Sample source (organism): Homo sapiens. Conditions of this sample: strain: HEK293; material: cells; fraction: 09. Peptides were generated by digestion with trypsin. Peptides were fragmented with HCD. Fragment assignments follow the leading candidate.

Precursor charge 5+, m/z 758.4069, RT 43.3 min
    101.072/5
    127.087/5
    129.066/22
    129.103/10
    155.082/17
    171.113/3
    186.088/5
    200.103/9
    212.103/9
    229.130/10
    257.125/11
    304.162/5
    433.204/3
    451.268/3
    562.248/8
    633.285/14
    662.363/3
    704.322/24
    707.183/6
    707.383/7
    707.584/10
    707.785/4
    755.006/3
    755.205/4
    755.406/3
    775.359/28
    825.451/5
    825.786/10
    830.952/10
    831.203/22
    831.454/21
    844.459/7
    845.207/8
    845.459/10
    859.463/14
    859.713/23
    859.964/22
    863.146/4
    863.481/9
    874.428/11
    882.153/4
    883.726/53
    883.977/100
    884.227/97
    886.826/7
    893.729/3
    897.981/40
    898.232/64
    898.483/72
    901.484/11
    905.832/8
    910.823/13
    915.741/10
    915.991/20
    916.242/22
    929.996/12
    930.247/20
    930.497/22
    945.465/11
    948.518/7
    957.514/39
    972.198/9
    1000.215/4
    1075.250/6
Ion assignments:
mz,ion
304.162,y2
433.204,y3
562.248,y4
633.285,y5
704.322,y6
775.359,y7
874.428,y8
945.465,y9
901.484,y27^3
957.514,y29^3
1000.215,y30^3
1075.250,y32^3
129.066,b2
200.103,b3
257.125,b4
910.823,b30^3
948.518,b31^3
972.198,b32^3
101.072,a2
229.130,a4
755.006,prec-NH3^5
186.088,GAG internal
212.103,GPG internal
451.268,PPQK internal
755.205,prec-NH3^5 iso1
755.406,prec-NH3^5 iso2
Candidate sequences:
1. AGAGPGGPPQKPAPSSQRKPPARPSAAAAAIAVAAAEEER 0.90
Calculated monoisotopic mass: 3786.9878 Da
Precursor error: +2.7 ppm
Explained intensity: 26%
Bonds covered: 16 of 39
Source protein: U3 small nucleolar RNA-associated protein 18 homolog (UTP18, Q9Y5J1)
Location: 31-70
Organism: Homo sapiens
Precursor neutral mass: 3786.998 Da
Order taken from the database: A1-G2, P5-P8, P9-Q10, P12-A13, P14-A30, E39-R40